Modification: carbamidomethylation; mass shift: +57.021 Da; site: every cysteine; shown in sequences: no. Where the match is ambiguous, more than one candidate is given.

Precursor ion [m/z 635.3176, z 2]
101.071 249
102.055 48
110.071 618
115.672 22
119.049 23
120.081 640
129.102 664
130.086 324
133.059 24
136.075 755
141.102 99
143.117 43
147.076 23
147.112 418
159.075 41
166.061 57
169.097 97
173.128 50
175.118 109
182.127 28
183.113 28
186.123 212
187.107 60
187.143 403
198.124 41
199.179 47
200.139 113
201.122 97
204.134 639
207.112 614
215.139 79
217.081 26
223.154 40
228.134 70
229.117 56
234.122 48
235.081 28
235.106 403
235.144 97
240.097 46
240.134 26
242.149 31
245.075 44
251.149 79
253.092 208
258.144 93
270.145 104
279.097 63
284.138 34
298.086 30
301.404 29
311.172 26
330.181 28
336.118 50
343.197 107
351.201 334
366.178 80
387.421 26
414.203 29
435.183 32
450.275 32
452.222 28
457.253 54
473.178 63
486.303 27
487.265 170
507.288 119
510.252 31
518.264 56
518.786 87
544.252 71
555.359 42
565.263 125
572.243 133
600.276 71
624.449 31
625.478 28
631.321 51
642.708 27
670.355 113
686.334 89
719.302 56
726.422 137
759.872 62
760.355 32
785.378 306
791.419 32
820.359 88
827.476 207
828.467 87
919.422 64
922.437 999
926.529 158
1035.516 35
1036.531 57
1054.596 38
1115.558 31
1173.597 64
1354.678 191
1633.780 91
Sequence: AYLHDYGVFGK, near certain, 99%
Modified residues: none
Molecular formula: C61H84N14O16
Monoisotopic mass: 1268.6190 Da
Mass error: +1.3 ppm
Explained intensity: 62%
Protein: Mitochondrial 37S ribosomal protein (DASC09_001830, A0AAV5QDM7)
Protein positions: 296-306
Neutral mass: 1268.621 Da
Stretches of unproven order: A1-Y2
Assigned peaks:
110.071: imm. H
120.081: imm. F
129.102: y1-H2O
130.086: y1-NH3
136.075: imm. Y
147.112: y1
186.123: y2-H2O
187.107: y2-NH3
204.134: y2
207.112: a2
223.154: internal LH-CO
235.106: b2
251.149: internal LH
253.092: internal HD
279.097: internal DY
330.181: b3-H2O
336.118: internal DYG
351.201: y3
366.178: internal LHD
435.183: internal DYGV
473.178: internal HDYG
507.288: y5
518.264: y9++
600.276: b5
670.355: y6
785.378: y7
820.359: b7
919.422: b8
922.437: y8
1035.516: y9

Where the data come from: The sample originates from Saccharomycopsis capsularis. The study asks whether the conserved tRNA-Leu(CAG) gene in Saccharomycopsis yeasts contributes to translation of CUG codons as leucine, particularly in sporulation genes. This dataset holds proteomic peak lists from wild-type S. capsularis grown under sporulation conditions, used to detect the amino acid at CUG codon sites. Recorded for this sample: strain: Y-17639; genotype: wild type; material: cells; medium: YM agar; time: 24 days; condition: sporulation. Protease used: trypsin. Instrument: Q Exactive. Note that fragments of known charge are reported as if singly charged.